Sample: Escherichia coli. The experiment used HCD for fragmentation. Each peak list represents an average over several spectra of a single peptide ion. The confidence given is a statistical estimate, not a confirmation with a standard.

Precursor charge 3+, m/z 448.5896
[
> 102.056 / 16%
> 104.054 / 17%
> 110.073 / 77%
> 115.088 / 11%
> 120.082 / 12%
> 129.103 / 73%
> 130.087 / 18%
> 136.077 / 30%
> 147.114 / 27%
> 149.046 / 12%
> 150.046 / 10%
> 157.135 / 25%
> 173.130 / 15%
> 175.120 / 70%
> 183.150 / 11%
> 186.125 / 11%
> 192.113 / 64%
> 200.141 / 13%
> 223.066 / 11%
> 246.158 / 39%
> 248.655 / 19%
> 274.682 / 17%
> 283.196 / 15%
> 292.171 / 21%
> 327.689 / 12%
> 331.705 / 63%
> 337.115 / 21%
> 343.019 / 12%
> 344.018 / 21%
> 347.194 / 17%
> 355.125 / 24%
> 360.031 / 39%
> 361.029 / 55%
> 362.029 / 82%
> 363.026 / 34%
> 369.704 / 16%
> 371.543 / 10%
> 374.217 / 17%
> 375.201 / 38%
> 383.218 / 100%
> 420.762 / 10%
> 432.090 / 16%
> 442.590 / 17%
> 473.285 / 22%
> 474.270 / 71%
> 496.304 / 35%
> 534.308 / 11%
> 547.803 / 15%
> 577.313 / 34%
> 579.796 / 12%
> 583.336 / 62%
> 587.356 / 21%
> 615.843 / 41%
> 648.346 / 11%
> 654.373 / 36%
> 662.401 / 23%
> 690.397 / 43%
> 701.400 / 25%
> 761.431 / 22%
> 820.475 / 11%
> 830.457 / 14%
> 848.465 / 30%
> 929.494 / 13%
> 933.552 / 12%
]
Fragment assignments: y1 +R 175.120, y2 +A 246.158, y3 +H 383.218, y3^2+ 192.113, y4 +L 496.304, y4^2+ 248.655, y5 +S 583.336, y5^2+ 292.171, y6 +A 654.373, y6^2+ 327.689, y10^2+ 534.308, y11^2+ +Y 615.843, b5 577.313, b6 +L 690.397, b7 +A 761.431, b8 +S 848.465, b8-H2O 830.457, a6 662.401, a8 820.475, p-H2O^3+ 442.590, H immonium 110.073, Y immonium 136.077
Hits:
1) LYRSGLASLHAR [99%]
Formula: C59H98N20O16 | Bonds covered: 9 of 11